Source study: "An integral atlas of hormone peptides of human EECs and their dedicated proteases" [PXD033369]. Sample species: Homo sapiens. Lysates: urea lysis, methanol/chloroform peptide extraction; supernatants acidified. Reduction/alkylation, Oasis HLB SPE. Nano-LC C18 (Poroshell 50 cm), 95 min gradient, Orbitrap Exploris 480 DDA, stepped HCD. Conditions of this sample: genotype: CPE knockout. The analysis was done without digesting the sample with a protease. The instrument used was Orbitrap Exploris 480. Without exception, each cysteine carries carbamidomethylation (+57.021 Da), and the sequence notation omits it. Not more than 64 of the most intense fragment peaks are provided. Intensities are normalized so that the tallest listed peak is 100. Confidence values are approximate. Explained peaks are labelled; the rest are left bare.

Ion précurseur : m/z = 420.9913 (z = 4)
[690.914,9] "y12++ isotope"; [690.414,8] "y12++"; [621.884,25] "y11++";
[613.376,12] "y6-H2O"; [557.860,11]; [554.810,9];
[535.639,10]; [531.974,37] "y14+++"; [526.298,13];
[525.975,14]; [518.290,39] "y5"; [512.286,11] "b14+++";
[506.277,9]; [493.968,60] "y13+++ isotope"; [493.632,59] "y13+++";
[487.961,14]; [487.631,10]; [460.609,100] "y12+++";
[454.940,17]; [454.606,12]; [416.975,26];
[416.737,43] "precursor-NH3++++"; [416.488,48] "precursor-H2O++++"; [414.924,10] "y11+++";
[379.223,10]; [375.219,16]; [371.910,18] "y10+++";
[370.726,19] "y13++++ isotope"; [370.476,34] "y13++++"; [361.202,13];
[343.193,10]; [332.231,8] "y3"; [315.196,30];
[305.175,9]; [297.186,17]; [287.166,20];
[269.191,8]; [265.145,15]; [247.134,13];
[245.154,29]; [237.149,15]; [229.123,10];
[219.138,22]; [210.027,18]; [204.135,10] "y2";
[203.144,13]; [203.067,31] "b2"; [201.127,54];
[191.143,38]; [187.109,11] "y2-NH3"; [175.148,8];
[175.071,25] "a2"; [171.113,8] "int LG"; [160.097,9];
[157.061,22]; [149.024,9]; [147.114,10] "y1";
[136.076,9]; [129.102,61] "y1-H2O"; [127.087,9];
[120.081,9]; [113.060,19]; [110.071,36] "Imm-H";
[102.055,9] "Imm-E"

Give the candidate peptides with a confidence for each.
SDVHEVRKVLGEKGK
Chance of being right: 99%